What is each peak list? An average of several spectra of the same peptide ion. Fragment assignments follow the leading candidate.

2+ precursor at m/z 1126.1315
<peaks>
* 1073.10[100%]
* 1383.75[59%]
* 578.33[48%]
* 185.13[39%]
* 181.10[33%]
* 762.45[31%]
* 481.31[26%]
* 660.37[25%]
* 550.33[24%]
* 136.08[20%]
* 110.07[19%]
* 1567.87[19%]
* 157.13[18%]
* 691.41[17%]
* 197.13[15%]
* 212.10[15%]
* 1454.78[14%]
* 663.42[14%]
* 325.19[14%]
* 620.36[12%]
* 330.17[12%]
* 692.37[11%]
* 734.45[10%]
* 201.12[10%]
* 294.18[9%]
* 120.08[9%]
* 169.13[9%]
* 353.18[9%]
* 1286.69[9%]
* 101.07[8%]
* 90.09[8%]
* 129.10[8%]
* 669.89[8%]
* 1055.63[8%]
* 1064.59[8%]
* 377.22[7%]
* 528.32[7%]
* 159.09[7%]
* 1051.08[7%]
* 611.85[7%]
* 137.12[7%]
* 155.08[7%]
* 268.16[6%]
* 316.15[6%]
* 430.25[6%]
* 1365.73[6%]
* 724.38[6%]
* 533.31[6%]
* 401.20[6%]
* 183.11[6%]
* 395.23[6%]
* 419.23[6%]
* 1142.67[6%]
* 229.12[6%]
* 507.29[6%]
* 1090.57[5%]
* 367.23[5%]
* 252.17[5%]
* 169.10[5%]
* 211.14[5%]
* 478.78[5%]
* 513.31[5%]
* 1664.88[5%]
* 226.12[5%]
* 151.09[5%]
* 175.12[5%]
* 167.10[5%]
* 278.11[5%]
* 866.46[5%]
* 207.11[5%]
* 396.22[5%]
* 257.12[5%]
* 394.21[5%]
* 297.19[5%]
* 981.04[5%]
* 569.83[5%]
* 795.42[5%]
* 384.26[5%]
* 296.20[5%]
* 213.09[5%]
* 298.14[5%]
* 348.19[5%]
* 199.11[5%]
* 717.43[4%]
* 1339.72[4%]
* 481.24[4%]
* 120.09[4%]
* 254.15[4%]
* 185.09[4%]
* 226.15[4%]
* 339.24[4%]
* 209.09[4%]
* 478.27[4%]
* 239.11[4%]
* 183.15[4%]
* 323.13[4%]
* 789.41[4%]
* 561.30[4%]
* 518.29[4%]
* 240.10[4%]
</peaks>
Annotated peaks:
mz,ion
101.07,a(1)
120.08,F immonium
175.12,y(1)
353.18,b(3)-NH3
481.24,b(4)-NH3
513.31,y(4)
1142.67,y(10)
Peptide call: QIQQLLQQEPLFSGKPQLR (0.60)

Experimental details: Taxonomy: Escherichia coli. These are HCD spectra.